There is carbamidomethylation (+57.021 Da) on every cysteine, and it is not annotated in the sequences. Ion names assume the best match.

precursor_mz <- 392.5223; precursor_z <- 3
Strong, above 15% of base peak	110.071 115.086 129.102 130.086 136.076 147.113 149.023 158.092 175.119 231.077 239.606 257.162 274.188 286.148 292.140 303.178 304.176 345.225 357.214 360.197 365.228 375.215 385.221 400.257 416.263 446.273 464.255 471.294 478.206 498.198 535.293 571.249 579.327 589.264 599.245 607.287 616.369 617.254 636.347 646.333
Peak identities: 147.113 y1 +K, 464.255 y4 +GM(ox)L, 535.293 y5 +A, 292.140 b3 +PGH, 478.206 b5 +AD, 239.606 b5++, 129.102 y1-H2O, 130.086 y1-NH3, 400.257 y4-CH4SO, 471.294 y5-CH4SO, 110.071 imm. H, 136.076 imm. Y
Hits:
1) PGHADYAGM(ox)LK - almost certain
Modifications: oxidation on M9; Formula: C51H78N14O16S; Precursor error: +0.8 ppm; Share of listed intensity explained: 30%; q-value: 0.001; Species: Mycobacterium tuberculosis; Neutral mass: 1174.545 Da; Order taken from the database: P1-H3, A4-D5, G8-L10

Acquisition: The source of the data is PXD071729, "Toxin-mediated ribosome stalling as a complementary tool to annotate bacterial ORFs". Material from Mycobacterium tuberculosis H37Rv was analysed. Proteins were cut into peptides with trypsin. Recorded on Orbitrap Eclipse.